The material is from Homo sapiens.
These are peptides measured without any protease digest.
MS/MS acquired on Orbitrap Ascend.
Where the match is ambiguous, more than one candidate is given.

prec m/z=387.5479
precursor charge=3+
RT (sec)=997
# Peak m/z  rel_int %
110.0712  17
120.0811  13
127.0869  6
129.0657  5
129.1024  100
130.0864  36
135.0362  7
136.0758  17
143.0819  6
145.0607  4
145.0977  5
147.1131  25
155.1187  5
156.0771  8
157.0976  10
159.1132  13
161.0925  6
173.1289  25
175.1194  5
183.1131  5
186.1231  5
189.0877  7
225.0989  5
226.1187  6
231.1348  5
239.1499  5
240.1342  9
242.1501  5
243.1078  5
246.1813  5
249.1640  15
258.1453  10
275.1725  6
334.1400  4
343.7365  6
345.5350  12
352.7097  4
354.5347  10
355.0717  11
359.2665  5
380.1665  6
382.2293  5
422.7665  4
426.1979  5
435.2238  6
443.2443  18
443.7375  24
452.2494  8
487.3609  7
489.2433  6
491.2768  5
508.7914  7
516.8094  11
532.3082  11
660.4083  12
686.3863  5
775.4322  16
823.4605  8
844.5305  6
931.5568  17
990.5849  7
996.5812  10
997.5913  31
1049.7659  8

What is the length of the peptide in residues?
It contains 11 residues.

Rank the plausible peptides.
1. GSIQDKGSIQK (very strong, 99%)

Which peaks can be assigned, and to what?
ion	m/z
y1-H2O+	129.1024
y1-NH3+	130.0864
b2+	145.0607
y1+	147.1131
b3-H2O+	240.1342
b3+	258.1453
y2+	275.1725
b9-NH3++	435.2238
y8-H2O++	443.2443
b9++	443.7375
y8++	452.2494
y9++	508.7914
y5+	532.3082
y6+	660.4083
y7+	775.4322

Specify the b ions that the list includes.
b2, b3 and b9.

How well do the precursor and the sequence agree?
Taking 387.5472 as the calculated m/z, the error equals +1.9 ppm.

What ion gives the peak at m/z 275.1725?
m/z 275.1725, ion y2+, the last 2 residues (QK), charge 1+.

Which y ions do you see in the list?
y1, y2, y5, y6, y7, y8 and y9.